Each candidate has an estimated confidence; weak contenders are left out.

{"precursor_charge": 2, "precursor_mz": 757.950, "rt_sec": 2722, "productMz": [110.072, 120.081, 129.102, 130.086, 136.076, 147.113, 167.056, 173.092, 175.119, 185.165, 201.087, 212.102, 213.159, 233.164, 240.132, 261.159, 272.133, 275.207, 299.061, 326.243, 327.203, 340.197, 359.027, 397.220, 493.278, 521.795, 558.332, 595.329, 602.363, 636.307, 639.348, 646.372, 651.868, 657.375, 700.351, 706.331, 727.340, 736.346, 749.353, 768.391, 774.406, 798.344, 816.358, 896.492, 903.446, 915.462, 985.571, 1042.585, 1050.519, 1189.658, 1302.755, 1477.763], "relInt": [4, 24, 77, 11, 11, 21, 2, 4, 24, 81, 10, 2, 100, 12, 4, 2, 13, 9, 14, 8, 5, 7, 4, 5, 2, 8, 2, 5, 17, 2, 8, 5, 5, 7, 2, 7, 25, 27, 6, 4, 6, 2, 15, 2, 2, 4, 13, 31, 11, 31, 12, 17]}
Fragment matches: 120.081 [imm. F]; 129.102 [y1-18]; 130.086 [y1-17]; 147.113 [y1]; 185.165 [a2]; 212.102 [internal PN]; 213.159 [b2]; 233.164 [internal IF-28]; 261.159 [internal IF]; 275.207 [y2]; 326.243 [b3]; 340.197 [internal PNK]; 397.220 [internal GPNK]; 493.278 [y8^2+]; 521.795 [y9^2+]; 595.329 [y10^2+]; 646.372 [y5]; 651.868 [y11^2+]; 985.571 [y8]; 1042.585 [y9]; 1189.658 [y10]; 1302.755 [y11]
Proposed sequence: IVIFGPNKLEEKK
Posterior probability: 99%
Calculated monoisotopic mass: 1513.8868 Da | Explained intensity: 64% | Bond coverage: 7 of 12 | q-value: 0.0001

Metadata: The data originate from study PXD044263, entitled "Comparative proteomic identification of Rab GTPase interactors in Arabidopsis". Species sampled: Arabidopsis thaliana. Sample conditions: strain: Col-0; material: roots; treatment: naphthyl acetic acid; dose: 5 µM; time: 3 days after treatment (17 days growth); medium: 0.3x Murashige and Skoog, 1% sucrose, liquid; extract: anti-GFP co-immunoprecipitation of crosslinked microsomes. The proteins had been digested by trypsin. Acquired on Q Exactive.